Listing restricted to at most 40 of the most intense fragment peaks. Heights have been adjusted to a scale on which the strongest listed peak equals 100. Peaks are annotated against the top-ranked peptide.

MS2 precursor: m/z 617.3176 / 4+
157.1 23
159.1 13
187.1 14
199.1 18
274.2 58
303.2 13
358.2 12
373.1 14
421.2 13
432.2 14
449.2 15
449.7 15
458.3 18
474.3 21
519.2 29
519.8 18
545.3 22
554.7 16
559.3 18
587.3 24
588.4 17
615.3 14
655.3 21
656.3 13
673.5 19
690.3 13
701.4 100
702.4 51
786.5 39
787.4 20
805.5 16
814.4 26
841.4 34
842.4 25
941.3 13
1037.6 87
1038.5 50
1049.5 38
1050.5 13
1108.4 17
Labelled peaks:
274.2,y2 +VR
655.3,y5 +HED
841.4,y6 +W
421.2,y6^2+
1037.6,y8 +PV
519.2,y8^2+
1108.4,y9 +A
554.7,y9^2+
432.2,y11^3+ +GE
474.3,b4
587.3,b5 +I
701.4,b6 +N
814.4,b7 +I
458.3,b8^2+ +T
615.3,b12^2+
157.1,y1-H2O
559.3,a5
786.5,a7
159.1,immonium W
702.4,b6 isotope
1038.5,y8 isotope
Suggested sequence: RIFGINITAADGEAPVWHEDVR (confidence 0.99)
Modifications: none | Mass error: -1.6 ppm | Share of listed intensity explained: 68% | Bond coverage: 12 of 21 | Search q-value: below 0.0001 | Protein match: oligopeptidase A (Tery_4649, Q10VV5) | Residues: 382-403 | Residues the ladder does not order: R1-G4, A9-D11, P15-V16, H18-D20, V21-R22

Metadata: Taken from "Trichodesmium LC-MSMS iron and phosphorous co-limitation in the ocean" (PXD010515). Species: Trichodesmium erythraeum IMS101. Recorded for this sample: strain: IMS101. The digesting enzyme was trypsin. Data acquired on Orbitrap Fusion. Fragments were measured at unit resolution, so match them within 0.5 m/z.